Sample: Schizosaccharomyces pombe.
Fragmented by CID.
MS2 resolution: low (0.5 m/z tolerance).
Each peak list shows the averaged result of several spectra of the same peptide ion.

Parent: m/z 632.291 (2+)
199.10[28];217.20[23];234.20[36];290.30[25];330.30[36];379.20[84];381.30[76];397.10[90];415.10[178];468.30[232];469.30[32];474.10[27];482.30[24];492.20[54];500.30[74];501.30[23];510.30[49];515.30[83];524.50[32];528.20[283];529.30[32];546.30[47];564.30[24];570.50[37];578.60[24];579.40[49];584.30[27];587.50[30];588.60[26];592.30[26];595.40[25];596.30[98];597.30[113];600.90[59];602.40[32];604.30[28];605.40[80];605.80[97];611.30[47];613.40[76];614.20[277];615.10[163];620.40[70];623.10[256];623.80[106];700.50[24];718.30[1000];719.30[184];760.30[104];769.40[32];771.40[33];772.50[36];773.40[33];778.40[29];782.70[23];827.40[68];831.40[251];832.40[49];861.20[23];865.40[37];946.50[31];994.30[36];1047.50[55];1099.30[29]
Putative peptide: ESSEISYSFSK (high)
Modified residues: none | Molecular formula: C55H82N12O22 | Monoisotopic mass: 1262.5667 Da | Cleavages seen: 6 of 10 | Source protein: Lon protease homolog, mitochondrial (pim1, Q09769) | Location: 903-913 | Protein's organism: Schizosaccharomyces pombe
Peak assignments:
  718.30 y6
  528.20 b5-18
  614.20 y5-17
  623.10 p-18(2+)
  831.40 y7
  468.30 y4
  719.30 y6+i
  415.10 b4-18
  515.30 y9-18(2+)
  381.30 y3
  1047.50 y9
  832.40 y7+i
  546.30 b5
  865.40 b8-18
  234.20 y2
  469.30 y4+i
  529.30 b5-18+i
  778.40 b7-18
  199.10 b2-18